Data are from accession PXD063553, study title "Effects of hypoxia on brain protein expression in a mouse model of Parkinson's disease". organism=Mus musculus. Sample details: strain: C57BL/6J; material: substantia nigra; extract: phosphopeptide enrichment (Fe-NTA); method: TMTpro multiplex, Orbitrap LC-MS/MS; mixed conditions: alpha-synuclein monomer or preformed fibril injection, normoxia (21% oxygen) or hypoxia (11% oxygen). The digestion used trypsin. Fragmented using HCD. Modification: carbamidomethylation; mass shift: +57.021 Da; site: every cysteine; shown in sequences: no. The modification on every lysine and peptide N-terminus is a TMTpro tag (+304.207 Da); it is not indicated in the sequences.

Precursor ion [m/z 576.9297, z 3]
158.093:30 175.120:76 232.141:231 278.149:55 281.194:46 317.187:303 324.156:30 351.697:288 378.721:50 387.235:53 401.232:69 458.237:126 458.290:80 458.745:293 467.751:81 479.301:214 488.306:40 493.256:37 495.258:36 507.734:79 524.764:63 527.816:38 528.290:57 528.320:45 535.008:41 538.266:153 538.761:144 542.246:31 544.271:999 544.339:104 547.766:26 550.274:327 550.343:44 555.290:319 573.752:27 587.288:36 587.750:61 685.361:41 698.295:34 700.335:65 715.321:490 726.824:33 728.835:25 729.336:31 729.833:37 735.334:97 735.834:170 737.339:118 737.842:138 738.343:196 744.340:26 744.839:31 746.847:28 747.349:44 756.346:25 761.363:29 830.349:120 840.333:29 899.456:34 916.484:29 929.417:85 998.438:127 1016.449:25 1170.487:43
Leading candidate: RGDS(ph)VDCPPEGR, 0.99
Modifications: phosphorylation on S4
Elemental formula: C60[13C]7H111N20[15N]2O27PS
Calculated monoisotopic mass: 1727.7623 Da
Precursor error: +2.9 ppm
Bond coverage: 8 of 11
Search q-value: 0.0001
Protein: Voltage-dependent calcium channel beta subunit-associated regulatory protein (Cbarp, Q66L44)
Position in protein: 607-618
Protein's organism: Mus musculus
Explained peaks: 175.120 (y1); 232.141 (y2); 458.237 (y4); 555.290 (y5); 278.149 (y5++); 715.321 (y6); 830.349 (y7); 929.417 (y8); 317.187 (b3++); 507.734 (b6++); 587.750 (b7++); 158.093 (y1-NH3); 538.266 (y5-NH3); 698.295 (y6-NH3); 998.438 (y9-H3PO4); 1170.487 (y11-H3PO4); 351.697 (b4-H3PO4++); 401.232 (b5-H3PO4++); 916.484 (b6-H3PO4); 458.745 (b6-H3PO4++); 538.761 (b7-H3PO4++); 587.288 (b8-H3PO4++); 700.335 (b10-H3PO4++); 544.271 (prec-H3PO4+++); 324.156 (internal PPE)